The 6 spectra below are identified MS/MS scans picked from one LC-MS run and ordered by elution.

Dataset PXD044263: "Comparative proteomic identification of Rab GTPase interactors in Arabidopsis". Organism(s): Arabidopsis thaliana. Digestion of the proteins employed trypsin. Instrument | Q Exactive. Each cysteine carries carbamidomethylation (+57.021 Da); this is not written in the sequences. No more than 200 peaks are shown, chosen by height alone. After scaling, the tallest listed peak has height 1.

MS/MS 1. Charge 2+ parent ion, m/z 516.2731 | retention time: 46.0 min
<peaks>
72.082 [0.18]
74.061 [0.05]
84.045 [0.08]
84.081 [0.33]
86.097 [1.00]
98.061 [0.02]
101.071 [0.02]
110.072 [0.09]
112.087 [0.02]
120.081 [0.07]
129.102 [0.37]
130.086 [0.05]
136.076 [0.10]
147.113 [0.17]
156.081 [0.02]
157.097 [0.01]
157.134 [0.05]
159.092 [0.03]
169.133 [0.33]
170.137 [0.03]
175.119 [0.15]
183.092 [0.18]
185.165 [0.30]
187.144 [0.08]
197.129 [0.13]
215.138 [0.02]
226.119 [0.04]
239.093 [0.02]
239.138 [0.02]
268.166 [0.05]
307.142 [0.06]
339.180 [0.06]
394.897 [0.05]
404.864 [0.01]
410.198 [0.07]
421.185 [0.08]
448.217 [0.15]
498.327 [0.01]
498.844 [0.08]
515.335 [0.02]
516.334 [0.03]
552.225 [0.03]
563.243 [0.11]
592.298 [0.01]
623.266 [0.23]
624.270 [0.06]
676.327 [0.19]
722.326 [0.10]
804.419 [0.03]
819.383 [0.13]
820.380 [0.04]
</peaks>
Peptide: IVPVAMNCK
Probability: 0.99
Lower-ranked matches: none
Error: +1.2 ppm; Share of listed intensity explained: 67%
Peaks accounted for:
- immonium V, 72.08
- immonium K-NH3, 84.08
- immonium L/I, 86.10
- y1-H2O+, 129.10
- y1-NH3+, 130.09
- y1+, 147.11
- internal VP-CO, 169.13
- internal VP-CO isotope, 170.14
- a2+, 185.17
- internal VP, 197.13
- internal PVA, 268.17
- y2+, 307.14
- y7++, 410.20
- y3+, 421.19
- y4+, 552.23
- y5+, 623.27
- y5+ isotope, 624.27
- y6+, 722.33
- y7+, 819.38
- y7+ isotope, 820.38

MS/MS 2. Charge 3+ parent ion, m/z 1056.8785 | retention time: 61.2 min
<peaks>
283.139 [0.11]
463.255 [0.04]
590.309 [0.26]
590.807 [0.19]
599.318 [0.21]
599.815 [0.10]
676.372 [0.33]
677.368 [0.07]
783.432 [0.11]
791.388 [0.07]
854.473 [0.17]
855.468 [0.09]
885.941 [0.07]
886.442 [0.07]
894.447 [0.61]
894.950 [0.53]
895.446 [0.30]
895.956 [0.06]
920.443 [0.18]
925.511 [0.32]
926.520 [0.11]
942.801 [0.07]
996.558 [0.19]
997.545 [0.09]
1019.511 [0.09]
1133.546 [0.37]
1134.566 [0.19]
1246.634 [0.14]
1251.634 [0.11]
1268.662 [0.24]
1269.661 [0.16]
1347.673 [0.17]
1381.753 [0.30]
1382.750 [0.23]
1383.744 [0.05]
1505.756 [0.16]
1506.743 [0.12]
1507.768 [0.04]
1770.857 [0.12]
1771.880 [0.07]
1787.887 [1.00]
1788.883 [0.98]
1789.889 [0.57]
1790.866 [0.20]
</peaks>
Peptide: KALAAQEAAAANSAIPGQGTTINVEDTSGAGKR
Probability: 0.90
Lower-ranked matches: none
Error: -1.1 ppm; Share of listed intensity explained: 90%
Peaks accounted for:
- internal PGQ, 283.14
- b10++, 463.26
- b13-H2O++, 590.31
- b13-H2O++ isotope, 590.81
- b13++, 599.32
- b13++ isotope, 599.82
- y7+, 676.37
- b8+, 783.43
- y8+, 791.39
- b9+, 854.47
- y18-NH3++, 885.94
- y18-NH3++ isotope, 886.44
- y18++, 894.45
- y18++ isotope, 894.95
- y18++ 2nd isotope, 895.45
- y9+, 920.44
- b10+, 925.51
- b10+ isotope, 926.52
- b11+, 996.56
- y10+, 1019.51
- y11+, 1133.55
- y12+, 1246.63
- b14-NH3+, 1251.63
- b14+, 1268.66
- b14+ isotope, 1269.66
- y13+, 1347.67
- b15+, 1381.75
- b15+ isotope, 1382.75
- b15+ 2nd isotope, 1383.74
- y15+, 1505.76
- y18-NH3+, 1770.86
- y18+, 1787.89
- y18+ isotope, 1788.88
- y18+ 2nd isotope, 1789.89

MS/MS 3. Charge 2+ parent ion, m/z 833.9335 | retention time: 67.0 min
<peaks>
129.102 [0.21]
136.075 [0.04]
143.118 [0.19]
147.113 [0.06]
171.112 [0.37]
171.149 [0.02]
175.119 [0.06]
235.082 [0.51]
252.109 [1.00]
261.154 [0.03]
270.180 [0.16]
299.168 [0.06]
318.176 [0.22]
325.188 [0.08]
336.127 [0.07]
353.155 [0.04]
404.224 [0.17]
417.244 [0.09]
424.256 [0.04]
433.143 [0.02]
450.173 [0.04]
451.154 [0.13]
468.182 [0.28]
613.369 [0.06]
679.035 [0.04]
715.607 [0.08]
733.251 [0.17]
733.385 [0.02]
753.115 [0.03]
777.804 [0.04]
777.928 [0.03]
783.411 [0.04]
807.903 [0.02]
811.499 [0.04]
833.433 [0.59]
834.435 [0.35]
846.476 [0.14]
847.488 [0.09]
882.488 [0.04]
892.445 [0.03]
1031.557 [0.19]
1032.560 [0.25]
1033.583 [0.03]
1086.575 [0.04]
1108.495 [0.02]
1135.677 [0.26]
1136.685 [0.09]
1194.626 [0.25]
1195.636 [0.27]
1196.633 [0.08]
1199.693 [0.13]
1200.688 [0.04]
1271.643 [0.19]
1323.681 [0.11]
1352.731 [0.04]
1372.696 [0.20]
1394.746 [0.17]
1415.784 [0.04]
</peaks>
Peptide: NHTDPNIVVM[Oxidation]LVGNK
Probability: 0.99
Lower-ranked matches: none
Error: +1.0 ppm; Share of listed intensity explained: 42%
Peaks accounted for:
- y1-H2O+, 129.10
- y1+, 147.11
- b2-NH3+, 235.08
- b2+, 252.11
- y2+, 261.15
- internal LVG, 270.18
- y3+, 318.18
- internal PNI, 325.19
- b3-NH3+, 336.13
- b3+, 353.16
- y4+, 417.24
- internal PNIV, 424.26
- b4-H2O+, 450.17
- b4-NH3+, 451.15
- b4+, 468.18
- y6-CH4SO+, 613.37
- y8-CH4SO+, 811.50
- y11-CH4SO+, 1135.68
- y11-CH4SO+ isotope, 1136.69

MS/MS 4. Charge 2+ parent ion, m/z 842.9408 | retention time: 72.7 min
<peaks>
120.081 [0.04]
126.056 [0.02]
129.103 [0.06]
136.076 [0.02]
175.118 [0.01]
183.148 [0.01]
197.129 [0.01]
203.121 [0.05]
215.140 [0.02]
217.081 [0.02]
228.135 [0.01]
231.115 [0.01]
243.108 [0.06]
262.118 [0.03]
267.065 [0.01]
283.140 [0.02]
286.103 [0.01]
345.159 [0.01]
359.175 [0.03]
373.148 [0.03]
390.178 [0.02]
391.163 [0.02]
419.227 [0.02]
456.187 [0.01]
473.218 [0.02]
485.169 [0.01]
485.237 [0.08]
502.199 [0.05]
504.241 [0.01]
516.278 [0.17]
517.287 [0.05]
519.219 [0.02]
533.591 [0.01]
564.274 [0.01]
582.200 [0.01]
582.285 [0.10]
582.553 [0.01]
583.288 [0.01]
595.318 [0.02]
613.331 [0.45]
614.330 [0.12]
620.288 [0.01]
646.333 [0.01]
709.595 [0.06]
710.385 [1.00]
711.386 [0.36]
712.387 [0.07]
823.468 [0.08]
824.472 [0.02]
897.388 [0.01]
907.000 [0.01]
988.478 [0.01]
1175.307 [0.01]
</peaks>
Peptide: MVQNFELLPPPGQSK
Probability: 0.99
Lower-ranked matches: none
Error: +1.0 ppm; Share of listed intensity explained: 82%
Peaks accounted for:
- immonium F, 120.08
- y1-H2O+, 129.10
- a2+, 203.12
- internal VQ, 228.14
- b2+, 231.12
- internal QN, 243.11
- internal NF, 262.12
- internal PGQ, 283.14
- b3+, 359.18
- internal QNF, 390.18
- internal NFE, 391.16
- y4+, 419.23
- b4-NH3+, 456.19
- b4+, 473.22
- y5+, 516.28
- internal QNFE, 519.22
- y6-H2O+, 595.32
- y6+, 613.33
- y6+ isotope, 614.33
- b5+, 620.29
- y7+, 710.39
- y7+ isotope, 711.39
- y7+ 2nd isotope, 712.39
- y8+, 823.47
- y8+ isotope, 824.47

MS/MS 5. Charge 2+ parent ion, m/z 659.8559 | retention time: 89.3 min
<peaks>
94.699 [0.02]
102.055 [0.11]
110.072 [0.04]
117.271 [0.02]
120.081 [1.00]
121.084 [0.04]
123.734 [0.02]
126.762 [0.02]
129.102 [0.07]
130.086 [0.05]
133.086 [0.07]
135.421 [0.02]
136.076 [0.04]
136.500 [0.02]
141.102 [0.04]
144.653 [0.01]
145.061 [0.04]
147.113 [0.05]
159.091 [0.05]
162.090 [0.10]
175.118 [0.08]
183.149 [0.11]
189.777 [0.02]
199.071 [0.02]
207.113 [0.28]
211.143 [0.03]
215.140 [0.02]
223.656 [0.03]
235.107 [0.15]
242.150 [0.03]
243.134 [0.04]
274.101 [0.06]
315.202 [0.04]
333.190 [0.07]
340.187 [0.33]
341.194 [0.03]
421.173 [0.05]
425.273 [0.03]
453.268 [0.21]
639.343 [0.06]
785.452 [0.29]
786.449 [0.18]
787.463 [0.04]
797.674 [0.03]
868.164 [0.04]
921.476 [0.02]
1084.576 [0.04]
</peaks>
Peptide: FSGEIPIEIWK
Probability: 0.99
Lower-ranked matches: none
Error: +0.3 ppm; Share of listed intensity explained: 79%
Peaks accounted for:
- immonium E, 102.06
- immonium F, 120.08
- immonium F isotope, 121.08
- y1-H2O+, 129.10
- y1-NH3+, 130.09
- internal SG, 145.06
- y1+, 147.11
- immonium W, 159.09
- internal IP-CO, 183.15
- a2+, 207.11
- internal IP, 211.14
- internal EI-CO, 215.14
- b2+, 235.11
- internal EI, 243.13
- internal SGE, 274.10
- y2+, 333.19
- internal EIP, 340.19
- internal EIP isotope, 341.19
- b4+, 421.17
- internal EIPI, 453.27
- internal PIEIW, 639.34
- y6+, 785.45
- y6+ isotope, 786.45

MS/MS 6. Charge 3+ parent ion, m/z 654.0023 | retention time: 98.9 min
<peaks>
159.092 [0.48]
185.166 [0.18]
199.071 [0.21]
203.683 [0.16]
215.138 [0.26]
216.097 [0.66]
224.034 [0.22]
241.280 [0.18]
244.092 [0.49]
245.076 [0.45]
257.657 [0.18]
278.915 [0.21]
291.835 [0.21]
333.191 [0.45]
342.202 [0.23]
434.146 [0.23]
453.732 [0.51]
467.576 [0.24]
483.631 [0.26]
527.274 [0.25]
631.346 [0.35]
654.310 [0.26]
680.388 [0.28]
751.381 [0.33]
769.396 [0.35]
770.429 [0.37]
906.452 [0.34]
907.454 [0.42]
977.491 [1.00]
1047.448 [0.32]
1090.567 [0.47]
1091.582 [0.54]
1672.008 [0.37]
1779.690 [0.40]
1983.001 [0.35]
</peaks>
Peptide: NEDEIVAVIAHELGHWK
Probability: 0.99
Lower-ranked matches: none
Error: +0.0 ppm; Share of listed intensity explained: 55%
Peaks accounted for:
- immonium W, 159.09
- a2+, 216.10
- b2+, 244.09
- internal ED, 245.08
- y2+, 333.19
- internal EIV, 342.20
- y7++, 453.73
- y4+, 527.27
- y12++, 680.39
- y6-H2O+, 751.38
- y6+, 769.40
- y7+, 906.45
- b16++, 907.45
- y8+, 977.49
- y9+, 1090.57